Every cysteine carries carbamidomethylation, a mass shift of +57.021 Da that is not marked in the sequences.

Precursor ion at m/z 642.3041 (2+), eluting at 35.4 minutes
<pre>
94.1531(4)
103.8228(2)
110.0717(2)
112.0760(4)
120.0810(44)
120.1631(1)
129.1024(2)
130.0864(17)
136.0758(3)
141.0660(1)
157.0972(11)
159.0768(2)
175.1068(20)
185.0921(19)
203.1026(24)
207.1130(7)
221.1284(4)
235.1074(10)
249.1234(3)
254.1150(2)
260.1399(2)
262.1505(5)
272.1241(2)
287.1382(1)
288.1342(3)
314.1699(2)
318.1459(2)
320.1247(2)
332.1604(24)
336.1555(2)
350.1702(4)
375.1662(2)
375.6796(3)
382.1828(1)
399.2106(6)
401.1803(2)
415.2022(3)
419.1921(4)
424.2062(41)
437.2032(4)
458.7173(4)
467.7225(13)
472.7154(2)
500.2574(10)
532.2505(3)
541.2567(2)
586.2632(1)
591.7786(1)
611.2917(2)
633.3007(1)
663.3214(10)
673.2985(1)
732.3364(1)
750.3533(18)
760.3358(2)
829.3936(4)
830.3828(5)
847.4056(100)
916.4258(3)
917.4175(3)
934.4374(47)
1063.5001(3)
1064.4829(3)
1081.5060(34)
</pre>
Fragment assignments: y2 at 262.1505, y3 at 399.2106, y4 at 500.2574, y5 at 663.3214, y5²⁺ at 332.1604, y6 at 750.3533, y6²⁺ at 375.6796, y7 at 847.4056, y7²⁺ at 424.2062, y8 at 934.4374, y8²⁺ at 467.7225, y9 at 1081.5060, y9²⁺ at 541.2567, y10²⁺ at 591.7786, b2 at 203.1026, b3 at 350.1702, b4 at 437.2032, y3-NH3 at 382.1828, y6-H2O at 732.3364, y7-H2O at 829.3936, y7-NH3 at 830.3828, y7-H2O²⁺ at 415.2022, y8-H2O at 916.4258, y8-NH3 at 917.4175, y8-H2O²⁺ at 458.7173, y9-H2O at 1063.5001, y9-NH3 at 1064.4829, y9-H2O²⁺ at 532.2505, b2-H2O at 185.0921, b4-H2O at 419.1921, a2 at 175.1068, prec-H2O²⁺ at 633.3007, internal FS-CO at 207.1130, internal TF-CO at 221.1284, internal FS at 235.1074, internal TF at 249.1234, internal SPS-H2O at 254.1150, internal SPS at 272.1241, internal TFS-H2O at 318.1459, internal TFS at 336.1555, internal PSYTH at 586.2632, internal PSYTHS at 673.2985, immonium H at 110.0717, immonium F at 120.0810, immonium Y at 136.0758
Proposed sequence: TTFSPSYTHSR
Confidence in the match: near certain
Chemical formula: C56H82N16O19
Calculated monoisotopic mass: 1282.5942 Da
Precursor mass error: -0.4 ppm
Share of listed intensity explained: 89%
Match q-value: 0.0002
Neutral mass: 1282.594 Da

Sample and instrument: Organism of origin: Segatella baroniae B14. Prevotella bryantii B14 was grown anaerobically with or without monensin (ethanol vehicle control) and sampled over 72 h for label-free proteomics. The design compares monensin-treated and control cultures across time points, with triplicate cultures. The sample: strain: B14; material: cells; medium: M2-B. Enzyme: trypsin. Acquisition: HCD on Q Exactive HF.